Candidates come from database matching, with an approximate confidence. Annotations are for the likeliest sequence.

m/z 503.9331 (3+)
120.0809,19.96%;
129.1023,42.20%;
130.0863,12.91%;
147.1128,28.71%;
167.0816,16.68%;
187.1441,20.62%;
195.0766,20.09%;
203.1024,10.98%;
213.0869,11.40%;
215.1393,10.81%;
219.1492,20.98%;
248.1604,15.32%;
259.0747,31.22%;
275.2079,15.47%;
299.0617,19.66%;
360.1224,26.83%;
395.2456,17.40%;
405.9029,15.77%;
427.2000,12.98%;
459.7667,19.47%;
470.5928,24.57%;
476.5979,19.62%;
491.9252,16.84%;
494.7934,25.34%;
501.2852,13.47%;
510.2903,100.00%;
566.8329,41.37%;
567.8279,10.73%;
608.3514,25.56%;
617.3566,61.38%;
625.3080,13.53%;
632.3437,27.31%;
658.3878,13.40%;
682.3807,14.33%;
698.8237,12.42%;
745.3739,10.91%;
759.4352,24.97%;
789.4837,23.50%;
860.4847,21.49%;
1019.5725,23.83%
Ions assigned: 147.1128 y1, 275.2079 y2, 789.4837 y7, 395.2456 y7²⁺, 459.7667 y8²⁺, 1019.5725 y9, 510.2903 y9²⁺, 566.8329 y10²⁺, 617.3566 y11²⁺, 129.1023 y1-H2O, 130.0863 y1-NH3, 501.2852 y9-H2O²⁺, 608.3514 y11-H2O²⁺, 213.0869 b2-CH4SO, 259.0747 b2-H2O, 360.1224 b3-H2O, 187.1441 int(TL-CO), 215.1393 int(TL)
Call: EM[+15.9949]TLTEGSKLEKK (secure, 99%)
Mods: oxidation on M2
Theoretical neutral mass: 1508.7756 Da
Mass error: +1.2 ppm
Bond coverage: 7 of 12
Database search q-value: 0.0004
Protein's organism: Homo sapiens
Neutral mass: 1508.777 Da
Order not shown by the fragments: E1-M2, G7-E11

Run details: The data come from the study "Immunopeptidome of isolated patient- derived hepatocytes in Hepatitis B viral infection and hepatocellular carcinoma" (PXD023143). In terms of species, the sample is from Homo sapiens. Experimental condition: extract: HLA-I bound peptides (immunoprecipitation). These are peptides measured without any protease digest. Acquisition: HCD on Orbitrap Fusion Lumos.